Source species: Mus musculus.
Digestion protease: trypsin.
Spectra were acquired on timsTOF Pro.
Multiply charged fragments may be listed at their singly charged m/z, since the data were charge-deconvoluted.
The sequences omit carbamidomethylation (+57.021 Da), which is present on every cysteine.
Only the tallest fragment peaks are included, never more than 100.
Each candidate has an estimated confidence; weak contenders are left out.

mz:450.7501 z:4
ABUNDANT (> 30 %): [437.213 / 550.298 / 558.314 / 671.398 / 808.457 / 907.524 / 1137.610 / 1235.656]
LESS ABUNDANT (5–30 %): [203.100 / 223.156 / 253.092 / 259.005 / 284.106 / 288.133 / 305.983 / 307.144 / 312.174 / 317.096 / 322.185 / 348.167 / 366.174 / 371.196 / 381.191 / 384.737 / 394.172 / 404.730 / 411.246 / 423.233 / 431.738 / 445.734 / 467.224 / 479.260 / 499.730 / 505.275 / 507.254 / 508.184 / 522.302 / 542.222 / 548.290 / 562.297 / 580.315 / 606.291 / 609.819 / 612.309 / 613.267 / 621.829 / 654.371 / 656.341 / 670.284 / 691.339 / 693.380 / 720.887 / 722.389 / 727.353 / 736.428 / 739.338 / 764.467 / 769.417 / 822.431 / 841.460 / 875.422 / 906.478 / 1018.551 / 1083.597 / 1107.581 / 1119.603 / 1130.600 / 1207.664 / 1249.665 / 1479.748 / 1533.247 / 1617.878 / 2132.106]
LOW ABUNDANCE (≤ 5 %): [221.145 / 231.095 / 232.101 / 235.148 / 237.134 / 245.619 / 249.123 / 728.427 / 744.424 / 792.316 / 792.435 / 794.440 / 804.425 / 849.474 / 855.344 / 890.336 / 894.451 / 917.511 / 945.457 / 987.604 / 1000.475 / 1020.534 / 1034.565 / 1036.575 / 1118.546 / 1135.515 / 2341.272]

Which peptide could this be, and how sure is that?
#1 ALHDILTEVHLFVHR (confidence 0.99)

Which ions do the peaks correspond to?
312.174,y2 +HR
411.246,y3 +V
558.314,y4 +F
671.398,y5 +L
808.457,y6 +H
404.730,y6 2+
907.524,y7 +V
1036.575,y8 +E
1137.610,y9 +T
322.185,b3 +ALH
437.213,b4 +D
550.298,b5 +I
654.371,y5-NH3
1018.551,y8-H2O
1119.603,y9-H2O
522.302,a5
203.100,int. TE-CO
231.095,int. TE
237.134,int. VH
253.092,int. HD
366.174,int. LHD
467.224,int. TEVH
479.260,int. LHDI

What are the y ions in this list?
y2, y3, y4, y5, y6, y7, y8 and y9.

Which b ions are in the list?
b3, b4 and b5.

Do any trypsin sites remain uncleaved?
No missed sites.